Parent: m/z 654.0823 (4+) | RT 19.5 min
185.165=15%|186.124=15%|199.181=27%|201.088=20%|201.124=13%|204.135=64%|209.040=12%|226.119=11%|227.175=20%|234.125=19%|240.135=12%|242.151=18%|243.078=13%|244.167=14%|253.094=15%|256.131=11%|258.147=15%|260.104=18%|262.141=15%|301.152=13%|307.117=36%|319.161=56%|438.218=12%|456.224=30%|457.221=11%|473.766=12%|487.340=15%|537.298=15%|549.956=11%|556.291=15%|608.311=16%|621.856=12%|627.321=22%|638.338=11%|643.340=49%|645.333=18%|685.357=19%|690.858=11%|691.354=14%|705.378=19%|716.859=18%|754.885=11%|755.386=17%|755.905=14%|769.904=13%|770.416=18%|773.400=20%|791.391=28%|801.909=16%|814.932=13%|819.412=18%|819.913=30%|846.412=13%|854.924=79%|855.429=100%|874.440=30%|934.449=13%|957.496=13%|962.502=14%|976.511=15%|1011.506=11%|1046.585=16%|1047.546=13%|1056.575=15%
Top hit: TWSRRSTVVPDM[Oxidation]IGHTFAVHN[Deamidated]GK
Assignment confidence: 0.90
Modified residues: oxidation on M12 and deamidation on N21; Chemical formula: C114H177N35O34S; Theoretical neutral mass: 2612.2918 Da; Precursor error: +3.2 ppm; From protein: Small ribosomal subunit protein uS19 (rpsS, A0A0K2G9L0); Taxon: Nitrospira moscoviensis; Neutral mass: 2612.300 Da
Peak assignments:
204.135 → y2
319.161 → y3
643.340 → b11++
456.224 → y4
874.440 → y8
773.400 → y7
716.859 → b12++
801.909 → b14++
537.298 → b9++
1056.575 → b9-NH3
186.124 → y2-H2O
301.152 → y3-H2O
957.496 → b8-NH3
457.221 → int(HTFA)
1011.506 → y9

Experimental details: The sample originates from Nitrospira moscoviensis. Recorded for this sample: strain: M-1; genome: NZ_CP011801.1; material: cells; medium: NOB mineral salts medium with nitrite; setting: membrane bioreactor, steady state; extract: membrane protein fraction (DDM solubilised). Proteins were cut into peptides with trypsin. Instrument of acquisition: Q Exactive.